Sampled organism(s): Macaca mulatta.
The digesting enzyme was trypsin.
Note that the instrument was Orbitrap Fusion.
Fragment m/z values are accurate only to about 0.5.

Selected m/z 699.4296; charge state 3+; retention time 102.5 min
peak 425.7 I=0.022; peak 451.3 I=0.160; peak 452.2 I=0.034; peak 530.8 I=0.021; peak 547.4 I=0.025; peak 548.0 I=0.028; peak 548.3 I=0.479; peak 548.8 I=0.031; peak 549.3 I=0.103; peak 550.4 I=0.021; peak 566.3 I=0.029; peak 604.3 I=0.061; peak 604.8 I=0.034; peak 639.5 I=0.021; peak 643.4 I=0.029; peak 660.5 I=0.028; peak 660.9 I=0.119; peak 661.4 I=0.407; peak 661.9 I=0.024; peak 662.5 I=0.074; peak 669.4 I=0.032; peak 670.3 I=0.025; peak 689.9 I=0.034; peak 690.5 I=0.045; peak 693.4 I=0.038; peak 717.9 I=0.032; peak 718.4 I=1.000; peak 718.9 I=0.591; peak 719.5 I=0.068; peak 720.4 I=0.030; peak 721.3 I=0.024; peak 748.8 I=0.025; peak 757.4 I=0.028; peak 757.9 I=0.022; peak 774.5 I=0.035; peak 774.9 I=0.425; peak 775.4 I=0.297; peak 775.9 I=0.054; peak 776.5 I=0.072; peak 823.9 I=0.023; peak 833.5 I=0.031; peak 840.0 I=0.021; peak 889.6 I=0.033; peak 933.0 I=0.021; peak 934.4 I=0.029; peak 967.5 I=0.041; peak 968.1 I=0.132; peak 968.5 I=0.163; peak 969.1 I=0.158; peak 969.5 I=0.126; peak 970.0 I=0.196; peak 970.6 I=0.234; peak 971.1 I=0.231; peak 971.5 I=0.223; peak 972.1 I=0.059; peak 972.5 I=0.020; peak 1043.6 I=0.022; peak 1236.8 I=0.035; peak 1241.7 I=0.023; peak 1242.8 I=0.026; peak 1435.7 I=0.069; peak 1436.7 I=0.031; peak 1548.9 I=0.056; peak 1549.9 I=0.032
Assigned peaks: 451.3: y1 +K[+304.2071], 548.3: y2 +P, 661.4: y3 +L, 889.6: y5 +LD, 840.0: y11^2+, 425.7: b4^2+, 530.8: b6^2+ +PL, 604.3: b7^2+ +F, 660.9: b8^2+ +L, 1435.7: b9 +D, 718.4: b9^2+, 1548.9: b10 +L, 774.9: b10^2+, 643.4: y3-18, 547.4: b2-18, 833.5: b4-17, 1043.6: b6-17, 452.2: y1 iso1, 1436.7: b9 iso1, 1549.9: b10 iso1
First choice: [+304.2071]-LFREPLFLDLPK[+304.2071]
Reliability: confident
PTMs: a TMTpro tag on the N-terminus and a TMTpro tag on K12
Formula: C89[13C]14H164N18[15N]4O23
Bond coverage: 8 of 11
Precursor neutral mass: 2095.267 Da